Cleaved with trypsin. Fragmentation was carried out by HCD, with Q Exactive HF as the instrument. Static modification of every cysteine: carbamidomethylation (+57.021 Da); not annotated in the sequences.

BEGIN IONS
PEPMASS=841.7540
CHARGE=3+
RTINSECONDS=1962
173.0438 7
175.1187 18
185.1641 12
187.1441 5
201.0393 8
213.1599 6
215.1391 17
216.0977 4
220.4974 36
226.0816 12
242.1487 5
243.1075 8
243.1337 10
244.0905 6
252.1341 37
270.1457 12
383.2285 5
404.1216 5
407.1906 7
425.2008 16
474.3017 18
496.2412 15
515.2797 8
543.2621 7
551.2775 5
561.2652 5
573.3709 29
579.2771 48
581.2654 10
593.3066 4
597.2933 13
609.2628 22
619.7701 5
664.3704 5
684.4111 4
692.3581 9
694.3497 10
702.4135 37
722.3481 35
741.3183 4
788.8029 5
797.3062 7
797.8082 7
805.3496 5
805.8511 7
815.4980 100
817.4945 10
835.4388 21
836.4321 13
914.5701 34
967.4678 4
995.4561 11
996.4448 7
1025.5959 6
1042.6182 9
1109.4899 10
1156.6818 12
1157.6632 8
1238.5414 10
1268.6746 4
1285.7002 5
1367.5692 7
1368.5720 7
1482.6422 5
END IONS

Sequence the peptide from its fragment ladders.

A precursor at m/z 841.7540 with charge 3+ means a neutral mass of 2522.240 Da.

Series: y; read from: C-terminus; start: water plus a proton (19.018):
y1 175.1187: +156.1009 = R
y? 474.3017: +299.1830 = a gap, perhaps L/I + W
y? 573.3709: +99.0692 = V
y? 702.4135: +129.0426 = E
y? 815.4980: +113.0845 = L/I
y? 914.5701: +99.0721 = V
y? 1042.6182: +128.0481 = Q
y? 1285.7002: +243.0820 = a gap, perhaps D + Q, or E + N, or G + W
MH+ exceeds the last y ion by 1237.55, corresponding to a gap, not read here

From a start of one proton (1.007), the b ions read from the N-terminal end:
b2 243.1337: +242.1264 = a gap, perhaps E + L/I, or K + N
b? 609.2628: +366.1291 = a gap, not read here
b? 722.3481: +113.0853 = L/I
b? 835.4388: +113.0907 = L/I
b? 995.4561: +160.0173 = C(+57.02)
b? 1109.4899: +114.0338 = N
b? 1238.5414: +129.0515 = E
b? 1367.5692: +129.0278 = E

From b 1367.5692, y 1042.6182 and the neutral mass: 114.07 = N

Combined: [242.1264][366.1291]LLCNEENQVLEV[299.1830]R. These steps give only the mass of each gap. I and L are not distinguished.

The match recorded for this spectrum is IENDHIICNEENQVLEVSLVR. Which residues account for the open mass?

242.1264 Da is IE, whose residues add up to 242.127.
366.1291 Da is NDH, whose residues add up to 366.129.
299.1830 Da is SLV, whose residues add up to 299.185.
Total: 2522.244 Da calculated, 2522.240 Da from the precursor.

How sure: 0.99
Identified fragments:
175.1187 y1
185.1641 int. VL-CO
213.1599 int. VL
215.1391 a2
216.0977 int. EN-CO
226.0816 int. EN-H2O
243.1075 int. NQ
243.1337 b2
244.0905 int. EN
404.1216 int. CNE
474.3017 y4
573.3709 y5
581.2654 a5
609.2628 b5
619.7701 b10++
684.4111 y6-H2O
694.3497 a6
702.4135 y6
722.3481 b6
741.3183 b12++
805.3496 b13++
805.8511 b13++ 13C
815.4980 y7
835.4388 b7
914.5701 y8
967.4678 a8
995.4561 b8
1025.5959 y9-NH3
1042.6182 y9
1109.4899 b9
1156.6818 y10
1238.5414 b10
1268.6746 y11-NH3
1285.7002 y11
1367.5692 b11
1368.5720 b11 13C